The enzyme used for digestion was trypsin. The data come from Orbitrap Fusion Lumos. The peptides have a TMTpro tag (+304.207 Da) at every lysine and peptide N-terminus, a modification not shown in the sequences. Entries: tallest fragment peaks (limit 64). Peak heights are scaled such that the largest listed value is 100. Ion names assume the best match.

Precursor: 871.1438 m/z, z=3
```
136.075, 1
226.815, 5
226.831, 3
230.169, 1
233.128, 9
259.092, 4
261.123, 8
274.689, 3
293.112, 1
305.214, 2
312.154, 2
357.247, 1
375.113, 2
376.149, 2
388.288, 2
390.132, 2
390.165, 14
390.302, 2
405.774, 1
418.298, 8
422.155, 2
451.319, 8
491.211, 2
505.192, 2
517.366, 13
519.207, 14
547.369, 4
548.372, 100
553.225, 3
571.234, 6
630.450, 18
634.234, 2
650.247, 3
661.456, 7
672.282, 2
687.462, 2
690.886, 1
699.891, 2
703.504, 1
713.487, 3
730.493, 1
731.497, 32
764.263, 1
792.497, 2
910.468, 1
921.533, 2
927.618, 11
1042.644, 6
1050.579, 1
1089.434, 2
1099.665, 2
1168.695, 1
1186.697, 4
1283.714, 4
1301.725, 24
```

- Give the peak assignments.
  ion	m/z
immonium Y	136.08
internal PY-28	233.13
internal EE	259.09
internal PY	261.12
y2^2+	274.69
internal YE	293.11
whole tag	305.21
internal PVD	312.15
internal DGSD	375.11
internal DPY	376.15
internal EEM	390.13
internal PYE	390.17
a1	390.30
b1	418.30
internal YEE	422.16
y1	451.32
internal DPYE	505.19
b2	517.37
internal PYEE	519.21
y2	548.37
internal PVDGSD	571.23
b3	630.45
internal PYEEM	650.25
y3	661.46
a4	703.50
b4-18	713.49
b4	731.50
y4	792.50
y5	921.53
b6	927.62
b7	1042.64
y6	1050.58
b8	1099.67
b9-18	1168.70
b9	1186.70
b10-18	1283.71
b10	1301.73

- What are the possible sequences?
  LVITPVDGSDPYEEMIPK
Conf.: very strong
Close rivals: none close